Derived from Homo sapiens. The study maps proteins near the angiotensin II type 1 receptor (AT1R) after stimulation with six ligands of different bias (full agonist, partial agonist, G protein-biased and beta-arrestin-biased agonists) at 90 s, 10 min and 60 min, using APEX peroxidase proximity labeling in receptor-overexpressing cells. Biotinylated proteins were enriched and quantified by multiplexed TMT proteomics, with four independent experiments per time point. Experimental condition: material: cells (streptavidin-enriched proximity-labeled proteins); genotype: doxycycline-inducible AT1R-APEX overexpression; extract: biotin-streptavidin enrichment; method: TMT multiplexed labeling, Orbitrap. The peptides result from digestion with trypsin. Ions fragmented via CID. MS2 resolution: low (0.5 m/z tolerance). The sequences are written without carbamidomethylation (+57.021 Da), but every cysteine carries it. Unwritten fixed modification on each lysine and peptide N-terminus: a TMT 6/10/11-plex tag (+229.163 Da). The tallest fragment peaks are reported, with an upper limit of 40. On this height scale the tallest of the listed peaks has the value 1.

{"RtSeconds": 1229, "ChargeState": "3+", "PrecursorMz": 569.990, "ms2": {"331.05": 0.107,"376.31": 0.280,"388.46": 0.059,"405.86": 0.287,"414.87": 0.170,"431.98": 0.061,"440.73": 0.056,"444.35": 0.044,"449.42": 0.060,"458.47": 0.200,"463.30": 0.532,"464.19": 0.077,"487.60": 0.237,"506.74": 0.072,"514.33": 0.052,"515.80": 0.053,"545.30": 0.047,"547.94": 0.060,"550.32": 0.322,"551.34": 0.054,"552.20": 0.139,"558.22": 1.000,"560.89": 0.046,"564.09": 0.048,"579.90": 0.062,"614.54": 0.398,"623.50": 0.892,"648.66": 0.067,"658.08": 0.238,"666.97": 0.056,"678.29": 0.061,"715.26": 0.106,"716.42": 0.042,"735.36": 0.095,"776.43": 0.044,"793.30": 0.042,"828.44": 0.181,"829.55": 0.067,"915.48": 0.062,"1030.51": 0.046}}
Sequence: SSPLTLSDQSSK (almost certain)
Theoretical neutral mass: 1706.9456 Da
Intensity explained: 69%
Bond coverage: 8 of 11
Cleavage: one end was not made by the enzyme
Fragment assignments: y1 376.31, y2 463.30, y3 550.32, y4 678.29, y5 793.30, y6++ 440.73, y8++ 547.94, b5 715.26, b6 828.44, b6++ 414.87, b7 915.48, b7++ 458.47, b8 1030.51, b8++ 515.80, b9++ 579.90, b10++ 623.50, b11++ 666.97, y5-NH3 776.43, b6-H2O++ 405.86, b7-H2O++ 449.42, b8-H2O++ 506.74, b10-H2O++ 614.54, b11-H2O++ 658.08, y2 isotope 464.19, y3 isotope 551.34, b5 isotope 716.42, b6 isotope 829.55